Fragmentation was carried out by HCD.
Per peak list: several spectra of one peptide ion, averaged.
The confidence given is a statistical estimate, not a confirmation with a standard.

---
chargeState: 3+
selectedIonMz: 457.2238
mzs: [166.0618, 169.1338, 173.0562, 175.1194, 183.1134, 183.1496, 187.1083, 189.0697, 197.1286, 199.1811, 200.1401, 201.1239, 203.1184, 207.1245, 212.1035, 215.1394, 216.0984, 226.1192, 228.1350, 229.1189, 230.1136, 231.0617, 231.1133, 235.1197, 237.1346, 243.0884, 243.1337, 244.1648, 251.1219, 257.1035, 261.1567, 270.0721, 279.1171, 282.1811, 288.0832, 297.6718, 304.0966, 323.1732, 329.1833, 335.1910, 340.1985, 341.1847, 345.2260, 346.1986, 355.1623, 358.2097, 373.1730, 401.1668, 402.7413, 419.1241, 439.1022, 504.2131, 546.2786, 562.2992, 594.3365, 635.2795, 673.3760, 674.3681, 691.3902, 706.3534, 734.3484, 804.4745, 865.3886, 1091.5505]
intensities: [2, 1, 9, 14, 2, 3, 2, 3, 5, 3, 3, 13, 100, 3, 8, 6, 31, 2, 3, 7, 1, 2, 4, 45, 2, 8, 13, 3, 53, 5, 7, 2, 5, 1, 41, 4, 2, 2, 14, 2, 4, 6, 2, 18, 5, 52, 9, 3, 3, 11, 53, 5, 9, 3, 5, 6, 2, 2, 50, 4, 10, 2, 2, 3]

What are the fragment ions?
{"261.16": "y(2) +NK", "358.21": "y(3) +P", "594.34": "y(5) +HV", "297.67": "y(5)²⁺", "691.39": "y(6) +P", "346.20": "y(6)²⁺", "804.47": "y(7) +I", "402.74": "y(7)²⁺", "1091.55": "y(10) +GDD", "546.28": "y(10)²⁺", "279.12": "b(2) +FM", "340.20": "y(3)-H2O", "341.18": "y(3)-NH3", "674.37": "y(6)-NH3", "251.12": "a(2)", "288.08": "int GDD", "304.10": "int MGD", "401.17": "int GDDI", "419.12": "int MGDD"}

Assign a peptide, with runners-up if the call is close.
* FMGDDIPHVPNK (near certain)

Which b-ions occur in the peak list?
b2.

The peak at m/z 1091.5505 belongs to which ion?
m/z 1091.5505 = y(10); the last 10 residues (GDDIPHVPNK), charge 1+.